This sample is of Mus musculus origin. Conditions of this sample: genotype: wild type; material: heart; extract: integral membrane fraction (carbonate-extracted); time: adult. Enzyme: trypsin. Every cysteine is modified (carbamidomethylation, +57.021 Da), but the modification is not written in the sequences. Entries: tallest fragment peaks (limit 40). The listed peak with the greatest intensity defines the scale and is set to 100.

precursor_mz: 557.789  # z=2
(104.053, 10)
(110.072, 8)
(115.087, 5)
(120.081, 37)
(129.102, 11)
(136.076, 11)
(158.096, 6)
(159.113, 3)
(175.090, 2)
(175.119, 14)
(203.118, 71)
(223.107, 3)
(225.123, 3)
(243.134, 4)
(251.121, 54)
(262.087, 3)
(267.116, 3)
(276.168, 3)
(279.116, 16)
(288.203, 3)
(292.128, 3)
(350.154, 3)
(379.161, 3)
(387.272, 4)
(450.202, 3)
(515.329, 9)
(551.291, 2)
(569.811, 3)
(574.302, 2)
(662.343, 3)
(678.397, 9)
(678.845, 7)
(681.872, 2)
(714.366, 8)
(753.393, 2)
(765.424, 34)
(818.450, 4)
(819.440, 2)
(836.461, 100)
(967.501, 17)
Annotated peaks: y(1) +R 175.119; y(2) +L 288.203; y(3) +V 387.272; y(4) +Q 515.329; y(5) +Y 678.397; y(6) +S 765.424; y(7) +A 836.461; y(8) +M 967.501; b(2) +FM 279.116; b(3) +A 350.154; y(7)-18 818.450; y(7)-17 819.440; a(2) 251.121; YQ internal 292.128; SYQ internal 379.161; ASYQ internal 450.202; immonium M 104.053; immonium F 120.081; immonium Y 136.076
Peptide matches:
1. FMASYQVLR (prob. 99%)
Bonds covered: 8 of 8
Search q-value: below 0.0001
Residues the ladder does not order: none